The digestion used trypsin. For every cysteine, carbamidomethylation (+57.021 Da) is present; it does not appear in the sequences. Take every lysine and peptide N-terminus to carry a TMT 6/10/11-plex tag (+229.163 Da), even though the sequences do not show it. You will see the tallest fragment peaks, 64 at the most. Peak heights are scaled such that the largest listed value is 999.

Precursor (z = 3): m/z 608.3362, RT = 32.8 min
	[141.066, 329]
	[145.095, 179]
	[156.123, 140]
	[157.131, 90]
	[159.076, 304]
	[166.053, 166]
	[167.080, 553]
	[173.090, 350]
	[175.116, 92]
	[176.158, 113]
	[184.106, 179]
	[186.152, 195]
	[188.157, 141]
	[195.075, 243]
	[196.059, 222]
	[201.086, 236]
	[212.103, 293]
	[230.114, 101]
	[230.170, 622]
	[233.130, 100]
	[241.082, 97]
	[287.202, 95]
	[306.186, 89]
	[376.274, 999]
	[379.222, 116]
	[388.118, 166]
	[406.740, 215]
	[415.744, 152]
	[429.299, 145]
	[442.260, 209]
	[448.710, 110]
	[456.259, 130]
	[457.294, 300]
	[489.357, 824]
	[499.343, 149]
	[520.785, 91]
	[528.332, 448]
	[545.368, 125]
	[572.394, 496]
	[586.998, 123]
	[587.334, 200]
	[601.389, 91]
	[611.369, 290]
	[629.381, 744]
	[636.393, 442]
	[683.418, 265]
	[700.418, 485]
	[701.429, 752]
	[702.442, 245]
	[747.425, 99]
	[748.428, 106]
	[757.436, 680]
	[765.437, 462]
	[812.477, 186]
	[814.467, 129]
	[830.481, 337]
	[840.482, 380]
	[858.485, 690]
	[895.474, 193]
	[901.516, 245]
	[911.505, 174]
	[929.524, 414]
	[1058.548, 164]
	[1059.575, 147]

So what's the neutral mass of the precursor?
1821.987 Da [(m/z − 1.00728) × 3].

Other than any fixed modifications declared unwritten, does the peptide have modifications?
Yes; oxidation on M11.

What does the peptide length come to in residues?
13 residues.

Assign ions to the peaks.
y_1 = 376.274; y_2 = 489.357; y_3 = 636.393; y_4 = 765.437; b_2 = 457.294; b_3 = 528.332; b_4 = 629.381; b_5 = 700.418; b_6 = 757.436; b_7 = 858.485; b_8 = 929.524; y_3-CH4SO = 572.394; y_4-H2O = 747.425; y_5-CH4SO = 830.481; y_6-CH4SO = 901.516; b_4-H2O = 611.369; b_7-H2O = 840.482; b_8-H2O = 911.505; a_2 = 429.299; a_4 = 601.389; prec-CH4SO 3+ = 586.998; internal-GT-H2O = 141.066; internal-AT-CO = 145.095; internal-GT = 159.076; internal-AT = 173.090; internal-AE = 201.086; internal-TAG-H2O = 212.103; internal-TAG = 230.114; tag ion = 230.170; prec-CH4SO 3+ 13C = 587.334

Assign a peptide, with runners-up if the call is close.
LNATAGTAEEM(ox)LK - 99%

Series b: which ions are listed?
b2, b3, b4, b5, b6, b7 and b8.